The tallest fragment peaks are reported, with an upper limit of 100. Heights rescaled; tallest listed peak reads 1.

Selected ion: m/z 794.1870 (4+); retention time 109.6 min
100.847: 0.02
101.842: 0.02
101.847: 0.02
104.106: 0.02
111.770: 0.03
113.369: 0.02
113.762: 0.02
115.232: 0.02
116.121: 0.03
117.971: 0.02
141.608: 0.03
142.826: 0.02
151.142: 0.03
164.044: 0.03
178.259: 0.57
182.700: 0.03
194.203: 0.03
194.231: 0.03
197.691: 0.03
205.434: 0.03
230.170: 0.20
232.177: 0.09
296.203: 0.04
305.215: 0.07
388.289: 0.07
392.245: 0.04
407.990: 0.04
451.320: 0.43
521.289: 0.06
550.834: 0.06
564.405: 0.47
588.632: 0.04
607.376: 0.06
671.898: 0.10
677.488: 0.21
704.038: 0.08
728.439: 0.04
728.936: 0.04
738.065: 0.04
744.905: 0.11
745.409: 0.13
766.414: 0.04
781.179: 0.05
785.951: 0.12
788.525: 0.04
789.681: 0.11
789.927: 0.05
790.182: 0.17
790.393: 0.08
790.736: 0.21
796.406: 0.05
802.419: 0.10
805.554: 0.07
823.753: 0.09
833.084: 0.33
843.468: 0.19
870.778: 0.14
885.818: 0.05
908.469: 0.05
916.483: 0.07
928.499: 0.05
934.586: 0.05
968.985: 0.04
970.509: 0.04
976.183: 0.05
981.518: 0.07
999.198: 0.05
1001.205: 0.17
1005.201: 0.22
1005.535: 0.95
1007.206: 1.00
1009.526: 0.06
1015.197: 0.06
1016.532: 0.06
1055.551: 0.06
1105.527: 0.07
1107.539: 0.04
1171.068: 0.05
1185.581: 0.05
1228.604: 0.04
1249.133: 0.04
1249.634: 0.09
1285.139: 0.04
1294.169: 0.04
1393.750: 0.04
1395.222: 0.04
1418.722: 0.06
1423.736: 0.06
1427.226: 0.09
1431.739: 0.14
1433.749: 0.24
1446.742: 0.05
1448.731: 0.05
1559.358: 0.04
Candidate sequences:
#1 [+304.2071]-SEFK[+304.2071]LELDDVTSNMEQIIK[+304.2071], carrying a sodium ion in place of a proton (+21.982 Da) at an undetermined site - strong, 90%
Assigned peaks: 564.405 (y2), 451.320 (y1), 677.488 (y3), 843.468 (b9^2), 790.182 (precursor-NH3^4 M+1), 745.409 (y10^2 M+1), 785.951 (b8^2), 789.681 (precursor-H2O^4), 744.905 (y10^2), 671.898 (b6^2), 802.419 (y11^2), 1249.634 (b16^2 M+1), 305.215 (cleaved tag), 805.554 (y4), 916.483 (y13^2), 550.834 (b4^2), 607.376 (b5^2), 521.289 (b2), 789.927 (precursor-NH3^4), 1249.133 (b16^2), 728.936 (b7^2 M+1), 392.245 (b1), 728.439 (b7^2), 788.525 (y4-NH3)

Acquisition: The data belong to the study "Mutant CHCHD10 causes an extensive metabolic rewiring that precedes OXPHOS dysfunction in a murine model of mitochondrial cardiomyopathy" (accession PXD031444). Sample: Mus musculus. Experimental condition: material: heart. Protease: trypsin. Spectra were acquired by HCD fragmentation; the instrument was Orbitrap Fusion Lumos.